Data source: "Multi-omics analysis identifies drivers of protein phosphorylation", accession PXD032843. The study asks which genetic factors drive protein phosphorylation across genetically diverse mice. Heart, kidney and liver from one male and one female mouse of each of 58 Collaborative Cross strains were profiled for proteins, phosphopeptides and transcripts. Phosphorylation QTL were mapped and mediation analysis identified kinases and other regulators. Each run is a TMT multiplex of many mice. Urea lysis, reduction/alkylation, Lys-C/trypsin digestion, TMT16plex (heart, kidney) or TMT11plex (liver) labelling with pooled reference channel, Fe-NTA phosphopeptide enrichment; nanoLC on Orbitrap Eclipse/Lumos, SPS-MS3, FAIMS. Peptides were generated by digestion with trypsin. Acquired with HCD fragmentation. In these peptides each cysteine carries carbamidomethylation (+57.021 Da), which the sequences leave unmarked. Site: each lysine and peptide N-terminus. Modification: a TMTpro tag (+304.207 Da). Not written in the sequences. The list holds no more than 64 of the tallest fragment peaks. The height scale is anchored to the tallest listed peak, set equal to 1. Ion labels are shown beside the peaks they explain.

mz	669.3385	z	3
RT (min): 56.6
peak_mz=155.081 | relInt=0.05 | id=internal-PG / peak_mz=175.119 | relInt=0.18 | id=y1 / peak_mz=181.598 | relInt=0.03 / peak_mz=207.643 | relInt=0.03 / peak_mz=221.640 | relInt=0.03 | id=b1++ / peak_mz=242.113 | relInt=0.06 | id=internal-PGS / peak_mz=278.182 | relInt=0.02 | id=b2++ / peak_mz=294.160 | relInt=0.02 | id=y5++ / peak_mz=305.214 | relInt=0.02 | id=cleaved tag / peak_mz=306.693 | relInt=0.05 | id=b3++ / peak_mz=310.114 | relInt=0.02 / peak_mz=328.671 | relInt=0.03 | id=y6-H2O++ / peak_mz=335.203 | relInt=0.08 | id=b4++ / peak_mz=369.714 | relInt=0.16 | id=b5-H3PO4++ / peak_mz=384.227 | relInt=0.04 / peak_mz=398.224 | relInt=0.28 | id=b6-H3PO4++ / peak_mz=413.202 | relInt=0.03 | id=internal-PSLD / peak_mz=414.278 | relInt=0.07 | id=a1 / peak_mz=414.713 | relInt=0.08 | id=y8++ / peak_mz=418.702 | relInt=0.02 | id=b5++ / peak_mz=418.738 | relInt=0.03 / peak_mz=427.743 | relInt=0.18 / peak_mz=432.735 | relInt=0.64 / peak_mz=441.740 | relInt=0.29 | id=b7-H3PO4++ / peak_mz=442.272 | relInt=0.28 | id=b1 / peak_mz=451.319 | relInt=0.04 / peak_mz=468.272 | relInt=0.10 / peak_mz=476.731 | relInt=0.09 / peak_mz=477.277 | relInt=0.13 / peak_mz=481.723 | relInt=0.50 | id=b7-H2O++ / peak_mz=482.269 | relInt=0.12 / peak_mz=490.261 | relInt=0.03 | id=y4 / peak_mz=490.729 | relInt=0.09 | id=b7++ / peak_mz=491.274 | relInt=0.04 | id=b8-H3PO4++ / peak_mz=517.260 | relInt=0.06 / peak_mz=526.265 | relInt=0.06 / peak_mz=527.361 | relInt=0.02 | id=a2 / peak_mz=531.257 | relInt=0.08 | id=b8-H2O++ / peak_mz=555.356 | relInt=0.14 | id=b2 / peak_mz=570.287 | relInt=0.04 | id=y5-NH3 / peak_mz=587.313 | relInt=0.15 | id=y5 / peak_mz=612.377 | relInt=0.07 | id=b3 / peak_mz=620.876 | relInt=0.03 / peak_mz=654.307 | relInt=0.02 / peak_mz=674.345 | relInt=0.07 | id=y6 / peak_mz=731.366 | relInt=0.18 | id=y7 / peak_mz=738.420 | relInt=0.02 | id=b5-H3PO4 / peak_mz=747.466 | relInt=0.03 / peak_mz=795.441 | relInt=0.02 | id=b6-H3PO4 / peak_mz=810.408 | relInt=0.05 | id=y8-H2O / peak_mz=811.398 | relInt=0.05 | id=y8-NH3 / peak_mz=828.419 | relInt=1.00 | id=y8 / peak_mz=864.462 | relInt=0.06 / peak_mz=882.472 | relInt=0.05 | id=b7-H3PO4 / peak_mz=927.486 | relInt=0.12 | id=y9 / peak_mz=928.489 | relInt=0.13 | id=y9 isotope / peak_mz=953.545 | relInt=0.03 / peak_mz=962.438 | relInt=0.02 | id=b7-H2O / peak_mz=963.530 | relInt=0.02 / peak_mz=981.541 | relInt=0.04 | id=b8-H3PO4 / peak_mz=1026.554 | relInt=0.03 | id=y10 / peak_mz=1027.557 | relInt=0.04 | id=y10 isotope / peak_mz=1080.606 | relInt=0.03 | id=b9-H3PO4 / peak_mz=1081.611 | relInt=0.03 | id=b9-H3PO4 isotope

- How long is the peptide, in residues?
  17 residues.

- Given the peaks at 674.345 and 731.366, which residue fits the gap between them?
  Delta = 57.021; match: glycine (G) (residue mass 57.021).

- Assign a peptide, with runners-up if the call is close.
  HLGGS[+79.9663]GSVVPGSPSLDR
How sure: almost certain

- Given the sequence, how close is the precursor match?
  theoretical_mz=669.3391; error=-0.9 ppm.

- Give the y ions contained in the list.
  y1, y4, y5, y6, y7, y8, y9 and y10.